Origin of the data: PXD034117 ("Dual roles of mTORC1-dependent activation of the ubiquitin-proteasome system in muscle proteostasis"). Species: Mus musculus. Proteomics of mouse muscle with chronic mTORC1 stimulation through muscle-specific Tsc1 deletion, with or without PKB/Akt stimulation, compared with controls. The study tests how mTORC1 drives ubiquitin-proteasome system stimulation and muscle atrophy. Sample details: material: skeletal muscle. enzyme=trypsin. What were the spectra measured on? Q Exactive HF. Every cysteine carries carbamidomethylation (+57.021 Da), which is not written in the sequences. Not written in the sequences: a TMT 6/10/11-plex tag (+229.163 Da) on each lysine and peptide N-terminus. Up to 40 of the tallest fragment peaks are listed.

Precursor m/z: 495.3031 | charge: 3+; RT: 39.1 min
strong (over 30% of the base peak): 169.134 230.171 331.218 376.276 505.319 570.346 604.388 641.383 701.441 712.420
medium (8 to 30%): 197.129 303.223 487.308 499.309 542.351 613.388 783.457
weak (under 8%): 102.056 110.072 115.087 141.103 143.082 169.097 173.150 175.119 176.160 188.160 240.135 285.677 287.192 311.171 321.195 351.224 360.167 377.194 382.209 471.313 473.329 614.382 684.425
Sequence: TPAAAAAPVEK
Match probability: 99%
Lower-ranked matches: none in contention
PTMs: only the fixed ones
Calculated monoisotopic mass: 1482.8812 Da
Mass error: +4.2 ppm
Intensity explained: 94%
Bonds covered: 9 of 10
Taxon: Mus musculus
Order not shown by the fragments: P2-A3
What each peak is:
y1+: 376.276
y2+: 505.319
y3+: 604.388
y4+: 701.441
y4++: 351.224
b1+: 331.218
b3+: 499.309
b4+: 570.346
b5+: 641.383
b6+: 712.420
b7+: 783.457
y2-H2O+: 487.308
a1+: 303.223
a3+: 471.313
a4+: 542.351
a5+: 613.388
a6+: 684.425
int(AA-CO): 115.087
int(PA-CO): 141.103
int(AA): 143.082
int(PA): 169.097
int(PV-CO): 169.134
int(PV): 197.129
int(PAA): 240.135
int(PAAA): 311.171
int(PAAAA): 382.209
imm E: 102.056
cleaved tag: 230.171